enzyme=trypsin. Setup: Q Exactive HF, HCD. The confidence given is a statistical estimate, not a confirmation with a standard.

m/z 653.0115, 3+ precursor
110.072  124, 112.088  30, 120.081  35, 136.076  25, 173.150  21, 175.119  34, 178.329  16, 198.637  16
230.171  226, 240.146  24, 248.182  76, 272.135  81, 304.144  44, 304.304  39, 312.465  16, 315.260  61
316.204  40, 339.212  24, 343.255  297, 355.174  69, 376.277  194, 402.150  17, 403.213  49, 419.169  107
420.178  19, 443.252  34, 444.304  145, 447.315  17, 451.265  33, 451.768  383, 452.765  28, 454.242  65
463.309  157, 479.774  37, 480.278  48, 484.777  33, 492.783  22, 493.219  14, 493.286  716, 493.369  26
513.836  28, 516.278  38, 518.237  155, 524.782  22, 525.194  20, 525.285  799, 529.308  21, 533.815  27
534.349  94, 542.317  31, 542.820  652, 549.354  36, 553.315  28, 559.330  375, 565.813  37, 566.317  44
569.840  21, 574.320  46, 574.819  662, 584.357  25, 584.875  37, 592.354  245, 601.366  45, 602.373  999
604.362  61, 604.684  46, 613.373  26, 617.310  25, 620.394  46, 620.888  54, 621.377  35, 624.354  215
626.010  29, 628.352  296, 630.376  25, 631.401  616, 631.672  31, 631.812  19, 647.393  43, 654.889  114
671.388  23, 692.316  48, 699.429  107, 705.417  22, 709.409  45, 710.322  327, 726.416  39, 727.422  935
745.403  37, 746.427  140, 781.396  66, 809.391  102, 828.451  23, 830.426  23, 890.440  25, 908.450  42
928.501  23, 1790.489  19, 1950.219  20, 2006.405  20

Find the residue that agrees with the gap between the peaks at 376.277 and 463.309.
The gap amounts to 87.032; the matching residue is serine (S) at residue mass 87.032.

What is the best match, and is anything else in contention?
(+229.16)-LTDC(+47.98)VVM(+15.99)RDPASK(+229.16) (0.90)

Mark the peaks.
{"112.088": "immonium R-NH3", "230.171": "tag ion", "272.135": "RD internal", "304.144": "M(+15.99)R internal", "315.260": "a1", "316.204": "y4^2", "343.255": "b1", "376.277": "y1", "403.213": "VM(+15.99)R internal", "419.169": "M(+15.99)RD internal", "443.252": "y6-NH3^2", "444.304": "b2", "451.768": "y6^2", "463.309": "y2", "493.286": "y7-CH4SO^2", "516.278": "y7-H2O^2", "518.237": "VM(+15.99)RD internal", "525.285": "y7^2", "534.349": "y3", "542.820": "y8-CH4SO^2", "559.330": "b3", "565.813": "y8-H2O^2", "566.317": "y8-H2O^2 M+1", "574.819": "y8^2", "592.354": "y9-CH4SO^2", "624.354": "y9^2", "631.401": "y4", "692.316": "b4-H2O", "710.322": "b4", "746.427": "y5", "781.396": "a5", "809.391": "b5"}

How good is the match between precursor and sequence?
Theoretical m/z = 653.0093, thus error = +3.3 ppm.